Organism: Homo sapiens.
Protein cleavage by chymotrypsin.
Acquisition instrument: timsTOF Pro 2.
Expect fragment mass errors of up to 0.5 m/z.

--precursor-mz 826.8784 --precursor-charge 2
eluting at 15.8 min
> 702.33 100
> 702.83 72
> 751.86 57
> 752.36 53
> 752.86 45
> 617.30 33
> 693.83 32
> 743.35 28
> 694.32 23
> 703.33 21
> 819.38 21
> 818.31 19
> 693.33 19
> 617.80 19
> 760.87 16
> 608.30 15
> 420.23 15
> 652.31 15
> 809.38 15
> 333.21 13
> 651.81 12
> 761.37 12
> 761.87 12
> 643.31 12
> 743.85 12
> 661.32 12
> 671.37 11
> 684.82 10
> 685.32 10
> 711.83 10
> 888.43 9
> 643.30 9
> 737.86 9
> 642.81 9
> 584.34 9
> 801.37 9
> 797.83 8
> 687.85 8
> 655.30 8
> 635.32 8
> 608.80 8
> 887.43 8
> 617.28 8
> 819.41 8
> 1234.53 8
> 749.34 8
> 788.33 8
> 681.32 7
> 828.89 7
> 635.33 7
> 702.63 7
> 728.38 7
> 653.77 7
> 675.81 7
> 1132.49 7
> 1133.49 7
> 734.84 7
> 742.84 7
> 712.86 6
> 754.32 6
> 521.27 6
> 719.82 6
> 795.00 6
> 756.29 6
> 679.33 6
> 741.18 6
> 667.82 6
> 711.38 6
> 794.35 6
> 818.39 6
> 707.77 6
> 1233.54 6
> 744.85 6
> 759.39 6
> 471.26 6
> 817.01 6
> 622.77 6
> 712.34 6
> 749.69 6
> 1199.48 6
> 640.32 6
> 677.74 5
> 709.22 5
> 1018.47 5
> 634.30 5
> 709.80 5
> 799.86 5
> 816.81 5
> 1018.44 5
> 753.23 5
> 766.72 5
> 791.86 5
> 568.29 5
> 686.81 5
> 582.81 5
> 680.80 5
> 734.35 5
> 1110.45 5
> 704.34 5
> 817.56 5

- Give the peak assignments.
  333.21 -> y3, 420.23 -> y4, 521.27 -> y5, 635.32 -> y6, 471.26 -> b4, 584.34 -> b5, 671.37 -> b6, 887.43 -> b8, 1018.47 -> b9, 1132.49 -> b10, 1233.54 -> b11, 760.87 -> b14^2+, 749.34 -> y7-NH3, 643.31 -> a6, 617.30 -> b11^2+ or y6-H2O

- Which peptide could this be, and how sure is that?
    ENARLSSEMNTSTVN (almost certain)

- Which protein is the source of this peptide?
  Lamin-B1 (LMNB1, P20700), residues 273 to 287.

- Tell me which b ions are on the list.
  b4, b5, b6, b8, b9, b10, b11 and b14.

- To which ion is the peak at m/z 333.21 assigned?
  At m/z 333.21: y3, corresponding to the last 3 residues (TVN), charge 1+.

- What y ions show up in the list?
  y3, y4, y5 and y6.